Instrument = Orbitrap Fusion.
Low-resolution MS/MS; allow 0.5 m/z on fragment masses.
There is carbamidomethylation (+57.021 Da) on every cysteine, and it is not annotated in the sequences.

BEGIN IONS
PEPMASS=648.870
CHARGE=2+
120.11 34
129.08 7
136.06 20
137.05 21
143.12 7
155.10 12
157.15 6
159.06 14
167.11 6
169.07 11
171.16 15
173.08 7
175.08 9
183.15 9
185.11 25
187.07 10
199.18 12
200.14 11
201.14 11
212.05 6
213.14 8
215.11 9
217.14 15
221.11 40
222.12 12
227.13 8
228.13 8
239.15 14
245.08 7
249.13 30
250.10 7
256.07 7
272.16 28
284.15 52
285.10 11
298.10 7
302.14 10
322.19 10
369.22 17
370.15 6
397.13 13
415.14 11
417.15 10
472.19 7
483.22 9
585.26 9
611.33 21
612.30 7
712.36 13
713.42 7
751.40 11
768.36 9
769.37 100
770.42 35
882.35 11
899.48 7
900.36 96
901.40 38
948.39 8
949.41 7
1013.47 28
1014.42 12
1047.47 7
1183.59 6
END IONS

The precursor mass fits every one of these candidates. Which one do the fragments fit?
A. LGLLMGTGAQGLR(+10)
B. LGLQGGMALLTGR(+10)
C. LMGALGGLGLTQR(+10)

Option A. Per candidate, the matched b and y ions number 13 for A, 6 for B and 6 for C.

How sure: very high, 99%
Peak labels: 143.12 is a2; 167.11 is y1-18; 171.16 is b2; 185.11 is y1; 256.07 is a3; 284.15 is b3; 298.10 is y2; 369.22 is a4; 397.13 is b4; 483.22 is y4; 585.26 is b6; 611.33 is y6; 612.30 is y6 M+1; 712.36 is y7; 713.42 is y7 M+1; 751.40 is y8-18; 769.37 is y8; 770.42 is y8 M+1; 900.36 is y9; 901.40 is y9 M+1; 1013.47 is y10; 1014.42 is y10 M+1; 1183.59 is y12